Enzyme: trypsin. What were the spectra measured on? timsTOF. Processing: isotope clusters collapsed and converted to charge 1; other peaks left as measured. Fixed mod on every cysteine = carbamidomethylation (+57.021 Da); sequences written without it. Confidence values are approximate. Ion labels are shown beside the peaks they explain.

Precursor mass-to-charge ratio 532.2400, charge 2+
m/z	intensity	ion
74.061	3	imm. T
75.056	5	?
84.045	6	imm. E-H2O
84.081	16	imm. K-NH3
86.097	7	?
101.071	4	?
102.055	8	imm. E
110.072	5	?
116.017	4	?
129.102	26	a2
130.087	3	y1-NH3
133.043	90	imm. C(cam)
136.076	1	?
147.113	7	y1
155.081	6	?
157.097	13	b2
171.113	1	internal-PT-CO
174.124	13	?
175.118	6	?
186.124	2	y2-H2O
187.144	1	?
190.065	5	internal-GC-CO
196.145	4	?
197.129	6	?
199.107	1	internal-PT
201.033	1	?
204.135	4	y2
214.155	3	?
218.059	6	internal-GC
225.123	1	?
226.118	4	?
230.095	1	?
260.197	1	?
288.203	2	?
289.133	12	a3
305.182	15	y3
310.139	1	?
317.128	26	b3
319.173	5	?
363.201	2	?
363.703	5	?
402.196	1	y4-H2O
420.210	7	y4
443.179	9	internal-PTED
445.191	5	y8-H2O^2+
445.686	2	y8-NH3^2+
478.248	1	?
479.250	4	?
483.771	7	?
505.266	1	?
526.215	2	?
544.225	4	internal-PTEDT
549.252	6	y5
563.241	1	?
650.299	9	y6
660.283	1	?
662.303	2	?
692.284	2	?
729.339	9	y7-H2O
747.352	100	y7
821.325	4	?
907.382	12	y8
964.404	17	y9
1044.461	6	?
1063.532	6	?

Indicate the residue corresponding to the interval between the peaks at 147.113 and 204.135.
It works out to 57.022, which fits glycine (G) (residue mass 57.021).

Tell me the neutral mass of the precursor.
With 1.00728 as the proton mass, (m/z − 1.00728) × 2 = 1062.465 Da.

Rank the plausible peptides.
VGCPTEDTGK [confident]